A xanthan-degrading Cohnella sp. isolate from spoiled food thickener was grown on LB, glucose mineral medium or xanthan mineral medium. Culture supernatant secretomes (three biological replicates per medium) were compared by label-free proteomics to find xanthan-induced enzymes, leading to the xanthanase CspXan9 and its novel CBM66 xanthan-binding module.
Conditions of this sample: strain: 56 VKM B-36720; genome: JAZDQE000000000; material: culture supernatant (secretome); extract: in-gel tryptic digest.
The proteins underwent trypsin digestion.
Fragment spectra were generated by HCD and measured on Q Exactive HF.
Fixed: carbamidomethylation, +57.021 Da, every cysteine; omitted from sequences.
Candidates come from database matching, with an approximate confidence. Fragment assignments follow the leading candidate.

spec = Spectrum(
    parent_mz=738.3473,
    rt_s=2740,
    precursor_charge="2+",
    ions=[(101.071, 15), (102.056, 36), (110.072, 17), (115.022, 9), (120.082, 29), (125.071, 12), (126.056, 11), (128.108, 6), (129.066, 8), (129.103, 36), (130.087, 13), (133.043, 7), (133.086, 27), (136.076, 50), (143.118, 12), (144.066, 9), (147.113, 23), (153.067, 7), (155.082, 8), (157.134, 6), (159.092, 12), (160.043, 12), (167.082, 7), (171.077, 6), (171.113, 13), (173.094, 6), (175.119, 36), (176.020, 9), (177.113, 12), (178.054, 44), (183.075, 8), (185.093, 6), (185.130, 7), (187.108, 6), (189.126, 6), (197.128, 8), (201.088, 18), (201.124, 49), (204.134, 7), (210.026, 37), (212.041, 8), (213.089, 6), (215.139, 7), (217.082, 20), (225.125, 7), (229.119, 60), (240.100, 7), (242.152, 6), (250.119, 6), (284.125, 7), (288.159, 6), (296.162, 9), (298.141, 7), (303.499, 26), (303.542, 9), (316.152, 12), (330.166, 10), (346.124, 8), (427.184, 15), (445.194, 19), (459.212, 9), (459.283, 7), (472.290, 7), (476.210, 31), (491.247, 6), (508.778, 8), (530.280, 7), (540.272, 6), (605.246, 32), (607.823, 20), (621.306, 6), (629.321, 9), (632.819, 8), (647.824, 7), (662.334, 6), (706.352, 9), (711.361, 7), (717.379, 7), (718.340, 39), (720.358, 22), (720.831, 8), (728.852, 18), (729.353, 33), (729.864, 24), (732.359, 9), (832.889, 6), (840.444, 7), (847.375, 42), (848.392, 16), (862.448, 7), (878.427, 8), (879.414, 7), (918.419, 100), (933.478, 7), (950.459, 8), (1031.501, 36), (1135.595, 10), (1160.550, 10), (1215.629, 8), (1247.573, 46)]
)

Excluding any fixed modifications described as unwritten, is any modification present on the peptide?
No reportable modification.

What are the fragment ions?
imm(E) (102.056) | y(1) (175.119) | a(2) (201.124) | b(2) (229.119) | a(3) (288.159) | b(3)-18 (298.141) | b(3) (316.152) | internal SEI (330.166) | internal ESE (346.124) | b(4)-18 (427.184) | b(4) (445.194) | internal ESEI (459.212) | y(4) (476.210) | b(5)-18 (540.272) | y(5) (605.246) | b(6) (629.321) | y(6) (718.340) | precursor-18^2 (729.353) | y(7) (847.375) | y(8) (918.419) | y(9) (1031.501) | y(10) (1160.550) | y(11) (1247.573)

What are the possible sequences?
VESEIAELEGEDR (99%)